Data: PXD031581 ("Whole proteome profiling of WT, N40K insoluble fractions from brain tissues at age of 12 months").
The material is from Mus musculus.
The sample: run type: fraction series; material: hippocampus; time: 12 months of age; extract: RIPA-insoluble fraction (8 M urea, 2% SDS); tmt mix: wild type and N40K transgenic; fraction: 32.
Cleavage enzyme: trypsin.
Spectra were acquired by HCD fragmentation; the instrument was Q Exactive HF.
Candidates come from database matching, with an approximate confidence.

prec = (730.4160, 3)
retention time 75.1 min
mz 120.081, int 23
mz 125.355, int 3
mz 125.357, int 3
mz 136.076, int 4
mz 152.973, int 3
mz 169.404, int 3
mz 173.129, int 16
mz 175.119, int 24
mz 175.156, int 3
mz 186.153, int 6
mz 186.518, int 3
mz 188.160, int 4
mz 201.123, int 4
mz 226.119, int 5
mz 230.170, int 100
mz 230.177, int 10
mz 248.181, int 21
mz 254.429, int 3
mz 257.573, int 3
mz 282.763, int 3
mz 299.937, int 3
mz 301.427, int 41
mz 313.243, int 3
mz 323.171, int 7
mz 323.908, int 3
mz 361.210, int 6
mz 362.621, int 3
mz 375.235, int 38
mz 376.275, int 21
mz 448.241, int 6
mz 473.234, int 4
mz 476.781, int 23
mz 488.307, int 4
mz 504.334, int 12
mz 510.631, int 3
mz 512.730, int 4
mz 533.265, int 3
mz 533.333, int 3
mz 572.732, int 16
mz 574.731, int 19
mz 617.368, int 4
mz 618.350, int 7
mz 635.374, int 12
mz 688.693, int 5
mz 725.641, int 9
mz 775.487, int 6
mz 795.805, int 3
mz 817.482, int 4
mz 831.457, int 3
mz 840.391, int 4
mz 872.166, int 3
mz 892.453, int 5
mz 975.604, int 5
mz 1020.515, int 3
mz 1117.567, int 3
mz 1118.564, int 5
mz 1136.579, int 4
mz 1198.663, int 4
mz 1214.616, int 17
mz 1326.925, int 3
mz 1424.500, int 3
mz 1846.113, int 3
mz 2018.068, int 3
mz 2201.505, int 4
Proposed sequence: [TMT6plex]-MSLGK[TMT6plex]PPQMSLADSLR [secure, 99%]
Formula: C89[13C]8H167N23[15N]2O27S2
Bond coverage: 9 of 15
From protein: BCLAF1 and THRAP3 family member 3 (Bclaf3, A2AG58)
Position in protein: 167-182
Species: Mus musculus
Residues the ladder does not order: L3-G4, M9-D13, S14-L15
Peak annotations:
cleaved tag 230.17
y(3) 375.24
y(1) 175.12
y(11) 1214.62
internal PPQ 323.17
b(4) 618.35
b(1) 361.21
b(2) 448.24
y(8) 892.45
b(5) 975.60
b(5)^2 488.31
y(4)-NH3 473.23
y(10) 1117.57
a(3) 533.33
y(9) 1020.52